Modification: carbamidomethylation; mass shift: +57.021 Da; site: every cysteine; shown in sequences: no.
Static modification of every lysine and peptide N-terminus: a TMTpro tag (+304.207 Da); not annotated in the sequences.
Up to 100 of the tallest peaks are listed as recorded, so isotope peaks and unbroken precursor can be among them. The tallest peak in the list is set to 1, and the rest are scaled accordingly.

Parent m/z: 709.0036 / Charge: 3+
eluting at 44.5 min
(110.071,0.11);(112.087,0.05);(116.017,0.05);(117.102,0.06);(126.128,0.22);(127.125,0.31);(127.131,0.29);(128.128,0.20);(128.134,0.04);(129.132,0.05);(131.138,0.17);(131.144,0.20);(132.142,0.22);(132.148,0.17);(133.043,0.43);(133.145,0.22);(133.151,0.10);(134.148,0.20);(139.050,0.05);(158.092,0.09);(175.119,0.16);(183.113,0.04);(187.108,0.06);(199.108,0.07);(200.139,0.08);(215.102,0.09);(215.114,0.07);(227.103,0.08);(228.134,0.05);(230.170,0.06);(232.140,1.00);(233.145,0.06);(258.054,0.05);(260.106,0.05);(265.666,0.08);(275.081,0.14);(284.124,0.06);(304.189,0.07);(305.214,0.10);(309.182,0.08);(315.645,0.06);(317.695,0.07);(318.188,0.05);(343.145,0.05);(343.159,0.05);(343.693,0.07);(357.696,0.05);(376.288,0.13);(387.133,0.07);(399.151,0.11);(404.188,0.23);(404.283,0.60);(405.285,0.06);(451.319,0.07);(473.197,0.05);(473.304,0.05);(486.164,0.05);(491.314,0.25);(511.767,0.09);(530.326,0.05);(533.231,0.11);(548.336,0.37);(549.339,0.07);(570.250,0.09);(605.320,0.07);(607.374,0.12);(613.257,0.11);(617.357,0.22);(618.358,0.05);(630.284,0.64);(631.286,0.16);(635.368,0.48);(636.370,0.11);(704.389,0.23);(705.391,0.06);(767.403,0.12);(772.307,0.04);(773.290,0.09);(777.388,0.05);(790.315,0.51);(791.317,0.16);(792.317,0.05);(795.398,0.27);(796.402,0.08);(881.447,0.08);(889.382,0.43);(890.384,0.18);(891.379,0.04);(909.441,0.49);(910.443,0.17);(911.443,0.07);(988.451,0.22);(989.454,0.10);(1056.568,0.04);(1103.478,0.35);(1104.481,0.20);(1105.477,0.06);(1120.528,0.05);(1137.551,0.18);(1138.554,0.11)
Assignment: VSGSCNIDVVCPEGDGR
Est. probability: 0.99
Modified residues: only the fixed ones
Elemental formula: C79[13C]7H142N24[15N]2O32S2
Theoretical neutral mass: 2123.9900 Da
Species: Achromobacter lyticus
Observed mass: 2123.989 Da
Termini: one end was not made by the enzyme
Order not shown by the fragments: G14-D15
Labelled peaks: 232.14 is y2 | 630.28 is y6 | 404.28 is b1 | 790.32 is y7 | 909.44 is b6 | 635.37 is b4 | 133.04 is C(cam) immonium | 889.38 is y8 | 548.34 is b3 | 1103.48 is y10 | 127.13 is reporter | 127.13 is reporter | 795.40 is b5 | 491.31 is b2 | 404.19 is y4 | 617.36 is b4-H2O | 133.15 is reporter | 132.14 is reporter | 988.45 is y9 | 126.13 is reporter | 134.15 is reporter | 131.14 is reporter | 128.13 is reporter | 1104.48 is y10 iso1 | 1137.55 is b8 | 890.38 is y8 iso1 | 132.15 is reporter | 131.14 is reporter | 910.44 is b6 iso1 | 791.32 is y7 iso1 | 631.29 is y6 iso1 | 175.12 is y1 | 275.08 is internal CN | 376.29 is a1 | 767.40 is a5 | 607.37 is a4 | 399.15 is internal PEGD | 533.23 is y5 | 636.37 is b4 iso1 | 613.26 is y6-NH3 | 1138.55 is b8 iso1 | 305.21 is cleaved tag | 133.15 is reporter | 989.45 is y9 iso1 | 215.10 is internal DV | 773.29 is y7-NH3 | 158.09 is y1-NH3 | 796.40 is b5 iso1 | 881.45 is a6 | 227.10 is internal PE | 200.14 is internal NI-CO | 387.13 is internal CPE | 911.44 is b6 iso2 | 549.34 is b3 iso1 | 215.11 is y2-NH3 | 199.11 is internal PE-CO | 233.15 is y2 iso1 | 315.65 is y6²⁺ | 405.29 is b1 iso1 | 284.12 is internal PEG | 1105.48 is y10 iso2 | 187.11 is internal DV-CO | 129.13 is reporter | 228.13 is internal NI | 618.36 is b4-H2O iso1 | 343.16 is internal NID | 777.39 is b5-H2O | 112.09 is R-NH3 immonium | 473.30 is b2-H2O | 530.33 is b3-H2O | 792.32 is y7 iso2 | 260.11 is internal VC | 1120.53 is b8-NH3 | 128.13 is reporter | 772.31 is y7-H2O

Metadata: The sample comes from Homo sapiens. HEK293 cells treated, heat-challenged (IMPRINTS-CETSA), soluble proteins digested, TMT16-labelled, pooled and fractionated offline; fractions analysed by LC-MS/MS on a Q Exactive. Sample details: strain: HEK293; material: cells; fraction: 2. For digestion, trypsin was used. The instrument was Q Exactive, and the fragmentation method was HCD.